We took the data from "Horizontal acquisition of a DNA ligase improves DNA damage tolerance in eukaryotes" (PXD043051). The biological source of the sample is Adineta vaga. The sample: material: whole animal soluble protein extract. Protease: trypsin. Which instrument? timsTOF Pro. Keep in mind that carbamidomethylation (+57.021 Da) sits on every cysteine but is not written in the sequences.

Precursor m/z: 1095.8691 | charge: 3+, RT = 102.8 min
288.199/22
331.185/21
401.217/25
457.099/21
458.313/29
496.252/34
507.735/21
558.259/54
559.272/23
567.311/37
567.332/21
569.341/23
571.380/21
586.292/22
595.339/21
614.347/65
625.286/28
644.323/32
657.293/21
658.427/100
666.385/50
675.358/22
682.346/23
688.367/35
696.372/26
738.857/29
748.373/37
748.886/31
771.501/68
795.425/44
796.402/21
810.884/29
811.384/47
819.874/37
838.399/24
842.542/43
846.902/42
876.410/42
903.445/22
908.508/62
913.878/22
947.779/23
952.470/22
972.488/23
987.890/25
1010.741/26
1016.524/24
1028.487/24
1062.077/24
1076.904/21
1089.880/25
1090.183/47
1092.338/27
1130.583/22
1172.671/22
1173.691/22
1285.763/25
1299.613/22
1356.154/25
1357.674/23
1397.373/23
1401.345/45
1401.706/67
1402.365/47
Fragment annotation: 496.25 [y(4)], 558.26 [b(5)-17], 688.37 [b(6)], 696.37 [y(6)], 1090.18 [prec-17(3+)], 1299.61 [y(23)(2+)], 1356.15 [y(24)(2+)]
Best candidate: QGFLEICNSILSEEAVLGFDYGFSIHDPK, probability 0.60; none of these, probability 0.40
Observed mass: 3284.585 Da